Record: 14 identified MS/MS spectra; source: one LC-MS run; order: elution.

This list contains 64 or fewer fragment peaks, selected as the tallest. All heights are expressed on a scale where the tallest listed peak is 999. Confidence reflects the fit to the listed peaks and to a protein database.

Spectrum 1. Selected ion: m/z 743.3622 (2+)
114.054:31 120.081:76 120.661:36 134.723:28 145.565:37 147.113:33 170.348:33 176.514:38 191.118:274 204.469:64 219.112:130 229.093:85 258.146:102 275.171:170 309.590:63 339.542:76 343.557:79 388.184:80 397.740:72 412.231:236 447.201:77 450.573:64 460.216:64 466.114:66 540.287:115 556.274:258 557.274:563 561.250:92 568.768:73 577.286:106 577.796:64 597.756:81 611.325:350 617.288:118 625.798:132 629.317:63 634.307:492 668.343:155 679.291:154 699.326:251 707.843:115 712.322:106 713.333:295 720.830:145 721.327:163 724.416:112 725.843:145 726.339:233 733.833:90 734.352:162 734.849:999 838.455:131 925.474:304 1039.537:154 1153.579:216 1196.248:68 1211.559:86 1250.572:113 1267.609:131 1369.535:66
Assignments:
120.081,Imm-F
147.113,y1
191.118,a2
219.112,b2
229.093,int NN
258.146,y2-NH3
275.171,y2
412.231,y3
447.201,b4
540.287,y4
561.250,b5
568.768,y10-NH3²⁺
577.286,y10²⁺
597.756,b11-NH3²⁺
611.325,y5
625.798,y11-NH3²⁺
634.307,y11²⁺
699.326,y12-NH3²⁺
707.843,y12²⁺
724.416,y6
734.352,precursor-H2O²⁺
734.849,precursor-NH3²⁺
838.455,y7
925.474,y8
1039.537,y9
1153.579,y10
1211.559,b11
1250.572,y11-NH3
1267.609,y11
Top candidate: AFNNNSNLAQHQK
Conf.: 0.99

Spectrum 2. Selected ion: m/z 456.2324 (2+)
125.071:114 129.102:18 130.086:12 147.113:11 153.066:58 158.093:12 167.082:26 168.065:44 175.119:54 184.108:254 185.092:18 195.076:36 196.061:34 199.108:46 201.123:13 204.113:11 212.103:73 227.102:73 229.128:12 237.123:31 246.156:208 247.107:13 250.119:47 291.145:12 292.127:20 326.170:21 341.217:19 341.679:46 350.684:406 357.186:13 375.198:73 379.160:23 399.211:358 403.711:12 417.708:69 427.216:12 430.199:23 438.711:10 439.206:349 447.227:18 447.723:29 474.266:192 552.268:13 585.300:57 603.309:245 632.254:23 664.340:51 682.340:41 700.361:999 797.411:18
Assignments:
158.093,y1-NH3
175.119,y1
184.108,a2
195.076,b2-NH3
199.108,int PE-CO
212.103,b2
227.102,int PE
229.128,y2-NH3
246.156,y2
291.145,b3-H2O
292.127,b3-NH3
326.170,int PEV
341.679,y6-H2O²⁺
350.684,y6²⁺
357.186,y3-H2O
375.198,y3
399.211,y7²⁺
447.227,precursor-H2O²⁺
447.723,precursor-NH3²⁺
474.266,y4
552.268,int PPEVE
585.300,y5-H2O
603.309,y5
700.361,y6
797.411,y7
Top candidate: NPPEVEAR
Conf.: 0.99

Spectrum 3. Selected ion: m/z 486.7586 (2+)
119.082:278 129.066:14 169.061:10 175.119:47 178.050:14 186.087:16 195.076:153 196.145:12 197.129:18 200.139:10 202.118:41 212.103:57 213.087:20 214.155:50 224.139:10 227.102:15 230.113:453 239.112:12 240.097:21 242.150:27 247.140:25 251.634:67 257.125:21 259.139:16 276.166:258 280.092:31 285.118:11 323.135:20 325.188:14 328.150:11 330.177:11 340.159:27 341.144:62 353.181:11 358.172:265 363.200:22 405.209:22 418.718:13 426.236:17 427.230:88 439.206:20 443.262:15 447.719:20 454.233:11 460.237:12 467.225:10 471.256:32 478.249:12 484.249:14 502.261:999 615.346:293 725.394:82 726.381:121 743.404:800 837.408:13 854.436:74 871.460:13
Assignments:
175.119,y1
202.118,a2
212.103,b2-H2O
213.087,b2-NH3
214.155,int QI-CO
227.102,int PE
230.113,b2
242.150,int QI
251.634,y4²⁺
257.125,int QQ
259.139,y2-NH3
276.166,y2
328.150,int PET
330.177,a3
340.159,b3-H2O
341.144,b3-NH3
358.172,b3
363.200,y6-H2O²⁺
405.209,y3
427.230,y7-H2O²⁺
443.262,a4
454.233,b4-NH3
471.256,b4
478.249,precursor-NH3²⁺
484.249,y4-H2O
502.261,y4
615.346,y5
725.394,y6-H2O
726.381,y6-NH3
743.404,y6
854.436,y7-NH3
871.460,y7
Top candidate: TQQIPETR
Conf.: 0.99

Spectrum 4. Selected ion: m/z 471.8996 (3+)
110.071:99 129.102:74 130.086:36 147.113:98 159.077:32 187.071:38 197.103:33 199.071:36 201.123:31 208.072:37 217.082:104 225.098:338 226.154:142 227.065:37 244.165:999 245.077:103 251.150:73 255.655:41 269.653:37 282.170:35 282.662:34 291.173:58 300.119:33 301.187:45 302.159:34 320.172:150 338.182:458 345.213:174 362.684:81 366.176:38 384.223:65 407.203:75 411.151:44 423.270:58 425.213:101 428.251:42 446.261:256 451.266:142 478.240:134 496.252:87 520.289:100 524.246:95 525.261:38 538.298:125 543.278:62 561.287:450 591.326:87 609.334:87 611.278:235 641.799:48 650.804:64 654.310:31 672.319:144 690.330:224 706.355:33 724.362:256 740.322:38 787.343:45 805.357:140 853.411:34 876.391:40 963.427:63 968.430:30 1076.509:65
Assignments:
110.071,Imm-H
129.102,y1-H2O
130.086,y1-NH3
147.113,y1
159.077,int SA
187.071,int AD
197.103,int SH-CO
199.071,int DT-H2O
201.123,b2
217.082,int DT
225.098,int SH
226.154,y2-H2O
227.065,int DE-H2O
244.165,y2
245.077,int DE
251.150,int HL
269.653,b5²⁺
320.172,b3-H2O
338.182,b3
345.213,y3
362.684,b7²⁺
423.270,a4
425.213,int SHLS
428.251,y4-H2O
446.261,y4
451.266,b4
520.289,b5-H2O
538.298,b5
543.278,y5-H2O
561.287,y5
591.326,b6-H2O
609.334,b6
641.799,y12-H2O²⁺
650.804,y12²⁺
672.319,y6-H2O
690.330,y6
706.355,b7-H2O
724.362,b7
787.343,y7-H2O
805.357,y7
853.411,b8
876.391,y8
963.427,y9
968.430,b9
1076.509,y10
Top candidate: ISHLSADEDTTPK
Conf.: 0.99

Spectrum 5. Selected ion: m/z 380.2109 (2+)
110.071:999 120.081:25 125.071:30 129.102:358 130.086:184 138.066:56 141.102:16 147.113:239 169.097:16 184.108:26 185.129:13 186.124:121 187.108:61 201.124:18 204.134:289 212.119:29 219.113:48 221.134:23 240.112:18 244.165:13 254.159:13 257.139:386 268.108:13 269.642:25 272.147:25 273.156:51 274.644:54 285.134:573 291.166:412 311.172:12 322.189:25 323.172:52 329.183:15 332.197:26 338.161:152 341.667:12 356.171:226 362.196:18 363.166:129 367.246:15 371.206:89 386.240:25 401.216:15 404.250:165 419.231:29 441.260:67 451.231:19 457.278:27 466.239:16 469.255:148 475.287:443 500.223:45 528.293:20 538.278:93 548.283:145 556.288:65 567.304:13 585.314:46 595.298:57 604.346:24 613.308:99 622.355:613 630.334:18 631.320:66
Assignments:
110.071,Imm-H
120.081,Imm-F
129.102,y1-H2O
130.086,y1-NH3
147.113,y1
185.129,int AI
186.124,y2-H2O
187.108,y2-NH3
201.124,int IS
204.134,y2
219.113,int FA
257.139,a2
269.642,b5-H2O²⁺
273.156,y3-H2O
285.134,b2
291.166,y3
329.183,int AISG
332.197,int FAI
338.161,b3-H2O
356.171,b3
371.206,precursor-H2O²⁺
386.240,y4-H2O
404.250,y4
419.231,int FAIS
441.260,a4
457.278,y5-H2O
469.255,b4
475.287,y5
528.293,a5
538.278,b5-H2O
556.288,b5
585.314,a6
595.298,b6-H2O
604.346,y6-H2O
613.308,b6
622.355,y6
Top candidate: HFAISGK
Conf.: 0.99

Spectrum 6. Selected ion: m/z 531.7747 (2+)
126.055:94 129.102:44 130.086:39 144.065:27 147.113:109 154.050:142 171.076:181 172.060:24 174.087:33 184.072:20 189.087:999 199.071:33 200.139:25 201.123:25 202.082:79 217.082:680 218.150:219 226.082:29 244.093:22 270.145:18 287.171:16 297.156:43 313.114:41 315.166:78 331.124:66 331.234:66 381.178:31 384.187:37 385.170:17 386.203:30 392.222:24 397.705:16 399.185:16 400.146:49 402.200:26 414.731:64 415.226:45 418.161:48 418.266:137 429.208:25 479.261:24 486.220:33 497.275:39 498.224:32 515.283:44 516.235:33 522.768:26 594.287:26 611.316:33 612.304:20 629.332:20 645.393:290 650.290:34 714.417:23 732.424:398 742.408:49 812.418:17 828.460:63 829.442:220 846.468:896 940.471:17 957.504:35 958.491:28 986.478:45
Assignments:
129.102,y1-H2O
130.086,y1-NH3
147.113,y1
174.087,int NS-CO
184.072,int NS-H2O
189.087,a2
199.071,b2-H2O
200.139,y2-H2O
201.123,y2-NH3
202.082,int NS
217.082,b2
218.150,y2
226.082,int EN-H2O
244.093,int EN
297.156,int NSL-H2O
313.114,b3-H2O
315.166,int NSL
331.124,b3
331.234,y3
386.203,int NSIA
400.146,b4-H2O
402.200,int SLNS
414.731,y8-H2O²⁺
415.226,y8-NH3²⁺
418.161,b4
418.266,y4
429.208,int NSLN
515.283,y5-NH3
522.768,precursor-H2O²⁺
645.393,y6
714.417,y7-H2O
732.424,y7
828.460,y8-H2O
829.442,y8-NH3
846.468,y8
957.504,y9-H2O
958.491,y9-NH3
Top candidate: SENSLNSIAK
Conf.: 0.99

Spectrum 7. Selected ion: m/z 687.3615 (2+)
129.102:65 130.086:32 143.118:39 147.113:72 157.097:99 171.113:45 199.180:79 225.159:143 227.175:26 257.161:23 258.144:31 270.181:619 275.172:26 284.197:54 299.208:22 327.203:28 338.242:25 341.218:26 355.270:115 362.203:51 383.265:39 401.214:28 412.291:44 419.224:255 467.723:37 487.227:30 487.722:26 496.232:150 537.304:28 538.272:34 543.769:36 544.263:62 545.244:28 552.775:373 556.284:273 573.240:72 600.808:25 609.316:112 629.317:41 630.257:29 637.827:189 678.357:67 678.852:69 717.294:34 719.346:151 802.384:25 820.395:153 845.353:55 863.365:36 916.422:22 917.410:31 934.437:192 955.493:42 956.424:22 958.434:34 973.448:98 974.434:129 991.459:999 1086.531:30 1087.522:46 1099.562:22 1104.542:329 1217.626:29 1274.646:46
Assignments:
129.102,a2
130.086,y1-NH3
143.118,int GL-CO
147.113,y1
157.097,b2
171.113,int GL
199.180,int LL-CO
227.175,int LL
257.161,y2-H2O
258.144,y2-NH3
270.181,b3
275.172,y2
284.197,int GLL
341.218,int GLLG
355.270,a4
362.203,y3
383.265,b4
401.214,y4-H2O
419.224,y4
467.723,y8²⁺
487.227,y9-H2O²⁺
487.722,y9-NH3²⁺
496.232,y9²⁺
537.304,b6-NH3
538.272,y5-H2O
543.769,y10-H2O²⁺
544.263,y10-NH3²⁺
552.775,y10²⁺
556.284,y5
600.808,y11-NH3²⁺
609.316,y11²⁺
629.317,y12-NH3²⁺
637.827,y12²⁺
678.357,precursor-H2O²⁺
678.852,precursor-NH3²⁺
719.346,y6
802.384,y7-H2O
820.395,y7
916.422,y8-H2O
917.410,y8-NH3
934.437,y8
955.493,b9
973.448,y9-H2O
974.434,y9-NH3
991.459,y9
1086.531,y10-H2O
1087.522,y10-NH3
1099.562,b11
1104.542,y10
1217.626,y11
1274.646,y12
Top candidate: VGLLGNTYHGSQK
Conf.: 0.99

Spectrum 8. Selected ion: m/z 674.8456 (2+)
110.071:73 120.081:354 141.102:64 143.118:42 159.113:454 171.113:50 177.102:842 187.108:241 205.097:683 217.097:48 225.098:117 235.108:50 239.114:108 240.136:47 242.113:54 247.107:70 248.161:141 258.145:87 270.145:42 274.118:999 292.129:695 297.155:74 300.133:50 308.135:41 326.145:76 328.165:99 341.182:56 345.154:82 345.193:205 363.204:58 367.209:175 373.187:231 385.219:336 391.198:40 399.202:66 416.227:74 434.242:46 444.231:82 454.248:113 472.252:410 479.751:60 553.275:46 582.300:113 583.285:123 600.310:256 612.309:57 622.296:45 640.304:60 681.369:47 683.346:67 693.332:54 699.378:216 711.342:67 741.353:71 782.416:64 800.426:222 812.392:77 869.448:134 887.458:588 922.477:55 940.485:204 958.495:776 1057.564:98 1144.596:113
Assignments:
110.071,Imm-H
120.081,Imm-F
143.118,int VA-CO
159.113,int SV-CO
171.113,int VA
177.102,a2
187.108,int SV
205.097,b2
217.097,int FS-H2O
225.098,int SH
235.108,int FS
239.114,int HT
240.136,int SVA-H2O
248.161,y2
258.145,int SVA
274.118,b3-H2O
292.129,b3
308.135,int SHT-H2O
326.145,int SHT
363.204,a4
367.209,y3-H2O
373.187,b4-H2O
385.219,y3
391.198,b4
444.231,y8²⁺
472.252,y4
479.751,y9²⁺
582.300,y5-H2O
583.285,y5-NH3
600.310,y5
681.369,y6-H2O
699.378,y6
782.416,y7-H2O
800.426,y7
869.448,y8-H2O
887.458,y8
940.485,y9-H2O
958.495,y9
1057.564,y10
1144.596,y11
Top candidate: GFSVASTVQSHTK
Conf.: 0.99

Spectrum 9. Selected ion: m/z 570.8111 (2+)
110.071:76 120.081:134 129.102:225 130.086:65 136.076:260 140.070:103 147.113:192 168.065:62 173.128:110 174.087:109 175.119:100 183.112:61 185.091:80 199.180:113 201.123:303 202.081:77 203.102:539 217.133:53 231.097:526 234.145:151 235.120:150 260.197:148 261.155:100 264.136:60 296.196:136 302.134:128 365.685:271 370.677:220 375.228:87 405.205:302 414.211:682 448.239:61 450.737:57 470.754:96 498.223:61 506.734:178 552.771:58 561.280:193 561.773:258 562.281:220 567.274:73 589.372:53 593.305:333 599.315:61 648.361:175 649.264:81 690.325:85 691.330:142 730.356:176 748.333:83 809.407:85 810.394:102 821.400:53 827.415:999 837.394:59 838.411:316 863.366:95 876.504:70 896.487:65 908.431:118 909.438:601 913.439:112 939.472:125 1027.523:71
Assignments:
110.071,Imm-H
120.081,Imm-F
129.102,y1-H2O
130.086,y1-NH3
147.113,y1
173.128,a2
183.112,b2-H2O
201.123,b2
261.155,y2
296.196,b3-H2O
365.685,y6²⁺
414.211,y7²⁺
470.754,y8²⁺
593.305,y5
730.356,y6
810.394,y7-NH3
827.415,y7
1027.523,y9
Top candidate: LSIPHGFQNK
Conf.: 0.99

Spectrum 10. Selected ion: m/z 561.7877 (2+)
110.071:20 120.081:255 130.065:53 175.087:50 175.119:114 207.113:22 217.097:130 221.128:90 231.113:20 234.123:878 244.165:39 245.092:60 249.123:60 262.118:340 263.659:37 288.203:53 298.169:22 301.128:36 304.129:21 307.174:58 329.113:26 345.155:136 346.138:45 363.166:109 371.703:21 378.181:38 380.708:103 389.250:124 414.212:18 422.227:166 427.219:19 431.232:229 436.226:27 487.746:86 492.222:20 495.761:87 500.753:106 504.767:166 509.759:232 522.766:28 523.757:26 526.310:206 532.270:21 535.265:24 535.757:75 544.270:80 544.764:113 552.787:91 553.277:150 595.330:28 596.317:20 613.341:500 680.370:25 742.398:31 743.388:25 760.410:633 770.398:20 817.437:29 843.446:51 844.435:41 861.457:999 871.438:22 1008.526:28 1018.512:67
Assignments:
110.071,Imm-H
120.081,Imm-F
175.119,y1
221.128,int FT-CO
231.113,int FT-H2O
234.123,a2
245.092,b2-NH3
249.123,int FT
262.118,b2
263.659,y4²⁺
288.203,y2
298.169,y5-H2O²⁺
307.174,y5²⁺
345.155,b3-H2O
346.138,b3-NH3
363.166,b3
371.703,y6-H2O²⁺
380.708,y6²⁺
389.250,y3
422.227,y7-H2O²⁺
431.232,y7²⁺
492.222,b4-H2O
495.761,y8-H2O²⁺
504.767,y8²⁺
526.310,y4
552.787,precursor-H2O²⁺
553.277,precursor-NH3²⁺
595.330,y5-H2O
596.317,y5-NH3
613.341,y5
742.398,y6-H2O
743.388,y6-NH3
760.410,y6
843.446,y7-H2O
844.435,y7-NH3
861.457,y7
1008.526,y8
Top candidate: NFTFSHTLR
Conf.: 0.99

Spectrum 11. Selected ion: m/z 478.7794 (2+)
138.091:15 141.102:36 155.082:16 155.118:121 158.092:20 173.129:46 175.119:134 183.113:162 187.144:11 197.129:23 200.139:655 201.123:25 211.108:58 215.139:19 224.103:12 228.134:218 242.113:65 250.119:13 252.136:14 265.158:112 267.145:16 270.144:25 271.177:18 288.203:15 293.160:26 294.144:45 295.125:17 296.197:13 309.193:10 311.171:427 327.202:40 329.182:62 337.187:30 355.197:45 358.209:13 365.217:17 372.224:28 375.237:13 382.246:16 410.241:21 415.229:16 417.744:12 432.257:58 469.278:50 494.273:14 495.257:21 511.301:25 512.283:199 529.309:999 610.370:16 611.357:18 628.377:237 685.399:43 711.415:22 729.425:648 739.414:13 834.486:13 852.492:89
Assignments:
155.082,int PG
158.092,y1-NH3
173.129,int TV-CO
175.119,y1
183.113,int TV-H2O
187.144,int LT-CO
197.129,int VP
200.139,a2
201.123,int TV
211.108,b2-NH3
215.139,int LT
224.103,int PGS-H2O
228.134,b2
242.113,int PGS
265.158,y5²⁺
271.177,y2-NH3
288.203,y2
311.171,b3-H2O
329.182,b3
355.197,int TVPG
358.209,y3-NH3
365.217,y7²⁺
375.237,y3
410.241,b4-H2O
415.229,y4-NH3
432.257,y4
511.301,y5-H2O
512.283,y5-NH3
529.309,y5
610.370,y6-H2O
628.377,y6
711.415,y7-H2O
729.425,y7
Top candidate: NLTVPGSLR
Conf.: 0.99

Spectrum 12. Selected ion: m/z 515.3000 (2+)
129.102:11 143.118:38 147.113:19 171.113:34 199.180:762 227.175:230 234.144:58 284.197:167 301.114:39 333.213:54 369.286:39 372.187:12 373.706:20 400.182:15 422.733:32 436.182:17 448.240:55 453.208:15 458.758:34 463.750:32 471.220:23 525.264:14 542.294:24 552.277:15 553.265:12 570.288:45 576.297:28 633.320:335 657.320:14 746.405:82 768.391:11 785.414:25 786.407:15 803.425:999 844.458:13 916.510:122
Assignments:
129.102,y1-H2O
143.118,int LG-CO
147.113,y1
171.113,int LG
199.180,a2
227.175,b2
234.144,y2
284.197,b3
301.114,int GQD
333.213,y3
373.706,y7²⁺
400.182,int GQDV
448.240,y4
458.758,y9²⁺
576.297,y5
633.320,y6
746.405,y7
785.414,y8-H2O
803.425,y8
916.510,y9
Top candidate: LLGLGQDVSK
Conf.: 0.99

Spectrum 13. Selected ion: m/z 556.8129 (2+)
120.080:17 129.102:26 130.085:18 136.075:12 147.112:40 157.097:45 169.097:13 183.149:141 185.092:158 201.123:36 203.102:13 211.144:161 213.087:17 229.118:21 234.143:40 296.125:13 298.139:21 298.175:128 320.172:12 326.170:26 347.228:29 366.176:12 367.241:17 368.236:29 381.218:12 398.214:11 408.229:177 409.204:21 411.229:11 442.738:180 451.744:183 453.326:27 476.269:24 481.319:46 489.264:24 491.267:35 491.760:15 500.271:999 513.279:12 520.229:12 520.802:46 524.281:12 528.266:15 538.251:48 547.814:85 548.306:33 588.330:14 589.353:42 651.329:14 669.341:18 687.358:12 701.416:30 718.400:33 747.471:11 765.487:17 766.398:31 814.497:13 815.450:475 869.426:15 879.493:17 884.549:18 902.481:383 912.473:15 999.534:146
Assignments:
129.102,y1-H2O
130.085,y1-NH3
147.112,y1
157.097,int PS-CO
183.149,a2
185.092,int PS
201.123,int LS
211.144,b2
234.143,y2
298.175,b3
347.228,y3
408.229,y7²⁺
442.738,y8-H2O²⁺
451.744,y8²⁺
476.269,y4
491.267,y9-H2O²⁺
491.760,y9-NH3²⁺
500.271,y9²⁺
589.353,y5
669.341,int PELELS
718.400,y6
766.398,b7
815.450,y7
902.481,y8
999.534,y9
Top candidate: LPSPELELSK
Conf.: 0.99

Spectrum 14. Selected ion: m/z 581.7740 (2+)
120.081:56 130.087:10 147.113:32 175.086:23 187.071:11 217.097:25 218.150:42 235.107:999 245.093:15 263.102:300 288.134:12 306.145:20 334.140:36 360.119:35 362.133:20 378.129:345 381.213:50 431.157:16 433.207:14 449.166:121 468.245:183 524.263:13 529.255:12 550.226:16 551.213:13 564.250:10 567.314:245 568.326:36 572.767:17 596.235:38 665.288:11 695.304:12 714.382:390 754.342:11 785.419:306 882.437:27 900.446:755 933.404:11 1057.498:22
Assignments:
120.081,Imm-F
130.087,y1-NH3
147.113,y1
187.071,int DA
218.150,y2
235.107,a2
245.093,b2-H2O
263.102,b2
334.140,int FDA
360.119,b3-H2O
378.129,b3
381.213,y3
431.157,b4-H2O
433.207,int DAFV
449.166,b4
468.245,y4
524.263,y9²⁺
567.314,y5
572.767,precursor-H2O²⁺
596.235,b5
695.304,b6
714.382,y6
785.419,y7
882.437,y8-H2O
900.446,y8
Top candidate: DFDAFVSYAK
Conf.: 0.99

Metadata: Fragmentation type: HCD. Material: synthetic peptides.